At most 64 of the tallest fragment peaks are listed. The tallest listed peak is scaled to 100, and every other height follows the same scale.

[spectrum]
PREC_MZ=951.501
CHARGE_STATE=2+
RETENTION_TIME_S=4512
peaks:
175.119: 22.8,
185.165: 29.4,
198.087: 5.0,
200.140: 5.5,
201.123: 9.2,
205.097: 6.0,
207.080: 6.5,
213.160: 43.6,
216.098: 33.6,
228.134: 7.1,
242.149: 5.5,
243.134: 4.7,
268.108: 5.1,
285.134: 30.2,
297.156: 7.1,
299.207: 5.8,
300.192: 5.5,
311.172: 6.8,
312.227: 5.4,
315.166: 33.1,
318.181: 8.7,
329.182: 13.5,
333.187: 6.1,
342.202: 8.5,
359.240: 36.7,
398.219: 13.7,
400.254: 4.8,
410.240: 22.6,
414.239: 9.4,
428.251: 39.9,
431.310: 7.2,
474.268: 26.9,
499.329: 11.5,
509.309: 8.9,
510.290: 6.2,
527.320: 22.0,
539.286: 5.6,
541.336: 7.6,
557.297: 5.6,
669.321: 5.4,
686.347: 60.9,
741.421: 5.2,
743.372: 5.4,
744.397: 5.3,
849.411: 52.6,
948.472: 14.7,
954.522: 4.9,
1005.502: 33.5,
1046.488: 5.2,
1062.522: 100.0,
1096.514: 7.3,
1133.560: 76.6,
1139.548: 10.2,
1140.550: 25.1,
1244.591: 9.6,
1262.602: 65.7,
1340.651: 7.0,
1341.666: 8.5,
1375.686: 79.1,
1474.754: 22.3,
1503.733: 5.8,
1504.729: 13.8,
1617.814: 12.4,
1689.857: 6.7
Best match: VLSQVLEAGGVYPDDALR
Posterior probability: 99%
Elemental formula: C84H136N22O28; Matched intensity: 79%; Bond coverage: 14 of 17; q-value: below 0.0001; Protein: Phosphatidate phosphatase APP1 catalytic domain-containing protein (MXAN_2544, Q1D9B0); Organism: Myxococcus xanthus; Measured neutral mass: 1900.987 Da; Stretches of unproven order: V1-L2, P13-D14, A16-L17
Fragment annotation:
175.119: y(1)
359.240: y(3)
474.268: y(4)
686.347: y(6)
849.411: y(7)
948.472: y(8)
1005.502: y(9)
1062.522: y(10)
1133.560: y(11)
1262.602: y(12)
1375.686: y(13)
1474.754: y(14)
1689.857: y(16)
213.160: b(2)
300.192: b(3)
428.251: b(4)
527.320: b(5)
954.522: b(10)
669.321: y(6)-NH3
1244.591: y(12)-H2O
410.240: b(4)-H2O
509.309: b(5)-H2O
510.290: b(5)-NH3
185.165: a(2)
400.254: a(4)
198.087: int. SQ-H2O
200.140: int. QV-CO
201.123: int. LS
216.098: int. SQ
228.134: int. QV
243.134: int. LE
297.156: int. SQV-H2O
311.172: int. LSQ-H2O
315.166: int. SQV
329.182: int. LSQ
342.202: int. VLE

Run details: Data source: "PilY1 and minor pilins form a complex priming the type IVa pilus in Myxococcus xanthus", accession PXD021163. The sample was obtained from Myxococcus xanthus DK 1622. Proteolytic enzyme: trypsin. Source instrument: Q Exactive.